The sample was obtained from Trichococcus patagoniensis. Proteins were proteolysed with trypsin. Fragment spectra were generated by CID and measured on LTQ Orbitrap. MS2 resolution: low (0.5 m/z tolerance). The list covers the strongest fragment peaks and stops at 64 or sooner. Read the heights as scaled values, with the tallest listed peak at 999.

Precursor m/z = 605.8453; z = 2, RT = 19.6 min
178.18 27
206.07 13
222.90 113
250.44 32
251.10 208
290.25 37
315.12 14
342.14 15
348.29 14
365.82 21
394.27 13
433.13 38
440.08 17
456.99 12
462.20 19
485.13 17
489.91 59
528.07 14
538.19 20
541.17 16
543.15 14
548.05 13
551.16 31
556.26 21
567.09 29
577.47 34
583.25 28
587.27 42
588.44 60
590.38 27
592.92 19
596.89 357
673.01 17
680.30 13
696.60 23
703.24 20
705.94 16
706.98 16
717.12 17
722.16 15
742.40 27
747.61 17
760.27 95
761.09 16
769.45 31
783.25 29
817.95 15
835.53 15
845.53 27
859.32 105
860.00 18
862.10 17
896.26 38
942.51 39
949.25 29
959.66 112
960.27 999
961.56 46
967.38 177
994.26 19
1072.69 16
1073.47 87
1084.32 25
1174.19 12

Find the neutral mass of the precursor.
1209.676 Da, the result of (m/z minus 1.00728) times 2.

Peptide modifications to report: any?
None to report.

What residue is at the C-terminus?
It is lysine (K).

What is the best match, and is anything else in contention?
- HITVSTSGLAPK (secure)

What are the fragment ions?
a2 = 222.90, b2 = 251.10, y3 = 315.12, b4-H2O = 433.13, b5 = 538.19, precursor-H2O++ = 596.89, y8-H2O = 742.40, y8 = 760.27, y8 isotope = 761.09, b8 = 783.25, y9 = 859.32, b9 = 896.26, y10-H2O = 942.51, b10-H2O = 949.25, y10 = 960.27, b10 = 967.38, y11 = 1073.47

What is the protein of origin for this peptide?
Probable dual-specificity RNA methyltransferase RlmN (rlmN, A0A2T5IPN4), residues 192 to 203.

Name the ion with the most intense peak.
Peak m/z 960.27 -> y10: the last 10 residues (TVSTSGLAPK), charge 1+.

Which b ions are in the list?
b2, b5, b8, b9 and b10.

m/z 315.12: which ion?
The annotation at m/z 315.12 is y3, which stands for the last 3 residues (APK), charge 1+.